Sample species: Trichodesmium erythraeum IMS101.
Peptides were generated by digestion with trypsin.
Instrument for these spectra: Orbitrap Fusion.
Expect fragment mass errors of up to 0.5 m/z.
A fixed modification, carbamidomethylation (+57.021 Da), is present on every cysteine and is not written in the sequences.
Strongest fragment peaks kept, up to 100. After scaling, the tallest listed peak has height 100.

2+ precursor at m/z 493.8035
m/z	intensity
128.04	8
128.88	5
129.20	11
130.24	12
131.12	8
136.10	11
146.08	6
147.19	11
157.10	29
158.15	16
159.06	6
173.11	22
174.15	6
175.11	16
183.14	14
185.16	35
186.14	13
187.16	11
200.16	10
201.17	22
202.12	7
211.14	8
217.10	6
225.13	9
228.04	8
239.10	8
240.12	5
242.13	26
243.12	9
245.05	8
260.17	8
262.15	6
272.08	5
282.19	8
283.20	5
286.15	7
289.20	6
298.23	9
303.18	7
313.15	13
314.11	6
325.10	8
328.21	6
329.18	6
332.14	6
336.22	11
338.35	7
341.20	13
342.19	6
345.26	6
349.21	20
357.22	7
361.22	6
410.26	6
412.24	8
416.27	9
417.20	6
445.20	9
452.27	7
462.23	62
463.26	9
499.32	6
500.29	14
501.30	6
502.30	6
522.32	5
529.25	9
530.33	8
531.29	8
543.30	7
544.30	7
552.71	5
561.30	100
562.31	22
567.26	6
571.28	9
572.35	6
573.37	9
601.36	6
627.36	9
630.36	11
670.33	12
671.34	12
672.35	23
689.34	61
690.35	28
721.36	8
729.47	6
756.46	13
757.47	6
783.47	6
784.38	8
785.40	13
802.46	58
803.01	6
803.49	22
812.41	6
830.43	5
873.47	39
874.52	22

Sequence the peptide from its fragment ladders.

A precursor at m/z 493.8035 with charge 2+ means a neutral mass of 985.592 Da.

With water plus a proton (19.018) as the starting point, the y ladder from the C-terminus reads:
y1 175.11: +156.09 = R
y2 262.15: +87.04 = S
y3 349.21: +87.06 = S
y4 462.23: +113.02 = L/I
y5 561.30: +99.07 = V
y6 689.34: +128.04 = K/Q
y7 802.46: +113.12 = L/I
y8 873.47: +71.01 = A
Between the last y ion and the whole peptide (MH+): 113.13 = L/I

b series, read from the N-terminus, starting from a proton (1.007):
b2 185.16: +184.15 = a mass that would fit A + L/I, or P + S
b3 298.23: +113.07 = L/I
b ion 812.41: +514.18 = residues not identified by this step
Between the last b ion and the whole peptide (MH+ - H2O): 156.18 = R

Match = IALQVISSR, mass (calc.) = 985.592 Da. Caveat: nothing in these steps tells L from I or K from Q.

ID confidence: 99%
Peak labels: {"a2 or y1-18": 157.10, "y1": 175.11, "b2": 185.16, "y2": 262.15, "b3": 298.23, "y3-17": 332.14, "y3": 349.21, "y4-17": 445.20, "y4": 462.23, "y4 M+1": 463.26, "y5-18": 543.30, "y5": 561.30, "y5 M+1": 562.31, "y6-18": 671.34, "y6-17": 672.35, "y6": 689.34, "y6 M+1": 690.35, "y7-17": 785.40, "y7": 802.46, "b8": 812.41, "y8": 873.47, "y8 M+1": 874.52}